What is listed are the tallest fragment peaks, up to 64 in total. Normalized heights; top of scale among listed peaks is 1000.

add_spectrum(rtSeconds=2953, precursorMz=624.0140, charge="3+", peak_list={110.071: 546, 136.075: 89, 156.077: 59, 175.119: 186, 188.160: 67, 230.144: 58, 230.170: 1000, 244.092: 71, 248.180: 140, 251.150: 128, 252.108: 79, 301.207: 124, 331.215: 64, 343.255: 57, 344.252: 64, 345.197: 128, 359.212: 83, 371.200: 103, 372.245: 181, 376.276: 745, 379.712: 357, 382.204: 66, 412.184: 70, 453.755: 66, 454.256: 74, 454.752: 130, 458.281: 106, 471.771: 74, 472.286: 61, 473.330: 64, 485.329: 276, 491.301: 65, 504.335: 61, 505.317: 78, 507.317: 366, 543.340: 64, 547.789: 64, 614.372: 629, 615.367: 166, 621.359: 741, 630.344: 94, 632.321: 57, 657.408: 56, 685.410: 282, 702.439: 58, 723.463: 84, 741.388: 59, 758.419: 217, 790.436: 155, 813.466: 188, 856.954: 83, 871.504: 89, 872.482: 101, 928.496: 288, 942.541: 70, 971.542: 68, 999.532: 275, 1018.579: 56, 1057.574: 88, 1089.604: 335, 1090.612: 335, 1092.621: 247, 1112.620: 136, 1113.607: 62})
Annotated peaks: {"y1": 376.276, "y2": 507.317, "y3": 621.359, "y4": 758.419, "y4 2+": 379.712, "y5": 871.504, "y6": 942.541, "y6 2+": 471.771, "y7": 1057.574, "b1": 301.207, "b2": 372.245, "b3": 485.329, "b4": 614.372, "b5": 685.410, "b6": 813.466, "b7": 928.496, "b8": 999.532, "b9": 1112.620, "y4-NH3": 741.388, "y4-NH3 2+": 371.200, "a2": 344.252, "a8": 971.542, "int. QN(+0.98)": 244.092, "int. LH": 251.150, "int. HN": 252.108, "H immonium": 110.071, "intact tag": 230.170}
Best match: (+229.16)-AALEAQN(+0.98)ALHNMK(+229.16)
ID confidence: confident
Modified residues: a TMT 6/10/11-plex tag on the N-terminus, deamidation on N7 and a TMT 6/10/11-plex tag on K13; Chemical formula: C75[13C]8H138N20[15N]2O24S; Explained intensity: 66%; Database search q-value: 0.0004; Precursor neutral mass: 1869.020 Da; Residues the ladder does not order: none

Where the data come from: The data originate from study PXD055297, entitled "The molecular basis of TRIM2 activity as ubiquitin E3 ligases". Species listed for the study: Homo sapiens and Mus musculus. Sample details: method: TMT isobaric labelling, high pH reversed-phase fractionation, nanoLC-MS/MS DDA; fraction: fraction 11. Digestion: trypsin. These are HCD spectra.